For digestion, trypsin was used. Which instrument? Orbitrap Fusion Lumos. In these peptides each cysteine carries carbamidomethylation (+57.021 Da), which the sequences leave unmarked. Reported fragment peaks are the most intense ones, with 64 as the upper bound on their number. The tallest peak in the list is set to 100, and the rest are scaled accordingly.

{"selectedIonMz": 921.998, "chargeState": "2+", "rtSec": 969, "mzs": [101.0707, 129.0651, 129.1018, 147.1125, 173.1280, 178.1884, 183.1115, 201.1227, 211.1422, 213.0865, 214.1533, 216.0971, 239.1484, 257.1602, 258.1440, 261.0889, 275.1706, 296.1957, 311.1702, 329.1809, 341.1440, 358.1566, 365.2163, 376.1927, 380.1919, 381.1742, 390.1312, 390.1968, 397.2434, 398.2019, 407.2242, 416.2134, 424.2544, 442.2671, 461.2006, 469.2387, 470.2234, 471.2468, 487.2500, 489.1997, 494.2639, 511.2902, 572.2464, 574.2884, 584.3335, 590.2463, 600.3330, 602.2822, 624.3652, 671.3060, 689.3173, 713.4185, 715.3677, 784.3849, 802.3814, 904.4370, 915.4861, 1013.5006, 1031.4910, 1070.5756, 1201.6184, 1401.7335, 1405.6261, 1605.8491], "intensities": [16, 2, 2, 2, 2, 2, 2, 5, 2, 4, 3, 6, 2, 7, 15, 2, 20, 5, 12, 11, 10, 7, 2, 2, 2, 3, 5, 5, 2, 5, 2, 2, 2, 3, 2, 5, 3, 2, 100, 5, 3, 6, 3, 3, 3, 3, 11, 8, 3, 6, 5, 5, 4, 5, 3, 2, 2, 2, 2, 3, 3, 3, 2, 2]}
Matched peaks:
y4+: 487.2500
y2+: 275.1706
immonium Q: 101.0707
y2-NH3+: 258.1440
b3-H2O+: 311.1702
y5+: 600.3330
b3+: 329.1809
internal-PDQ: 341.1440
y2-H2O+: 257.1602
b5-H2O+: 511.2902
internal-SQ: 216.0971
internal-MEE: 390.1312
y6+: 713.4185
b2+: 201.1227
y4-H2O+: 469.2387
y3+: 390.1968
internal-MEEV: 489.1997
internal-PD: 213.0865
b4+: 442.2671
y9+: 1070.5756
b6-H2O+: 624.3652
y10+: 1201.6184
y12+: 1401.7335
y4-NH3+: 470.2234
internal-EEVL: 471.2468
a2+: 173.1280
b2-H2O+: 183.1115
y1-H2O+: 129.1018
internal-SQLS: 416.2134
internal-ME: 261.0889
b4-H2O+: 424.2544
b9-H2O+: 1013.5006
internal-IP: 211.1422
y1+: 147.1125
What it could be: {"LSQLSIMEEVLIPDQK": "99%"}
Modified residues: none; Molecular formula: C81H139N19O27S; Theoretical neutral mass: 1841.9809 Da; Matched intensity: 75%; Bonds covered: 11 of 15; Neutral mass: 1841.981 Da; Order taken from the database: L1-S2, S5-I6, E8-V10